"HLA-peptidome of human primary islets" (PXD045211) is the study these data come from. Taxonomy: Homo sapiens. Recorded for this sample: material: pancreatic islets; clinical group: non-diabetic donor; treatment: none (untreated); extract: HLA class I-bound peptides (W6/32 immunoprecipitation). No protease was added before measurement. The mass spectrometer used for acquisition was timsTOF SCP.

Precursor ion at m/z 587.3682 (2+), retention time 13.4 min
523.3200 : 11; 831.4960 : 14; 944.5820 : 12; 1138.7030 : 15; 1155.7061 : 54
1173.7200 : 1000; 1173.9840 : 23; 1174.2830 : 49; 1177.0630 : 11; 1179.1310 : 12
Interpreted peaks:
523.3200 → y9^2
831.4960 → y7
944.5820 → y8
1173.7200 → prec
Peptide matches:
  KTITQIVKDK (confidence 90%)
Elemental formula: C52H96N14O16
Calculated monoisotopic mass: 1172.7129 Da
Bond coverage: 3 of 9
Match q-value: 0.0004
Protein's organism: Homo sapiens
Precursor neutral mass: 1172.722 Da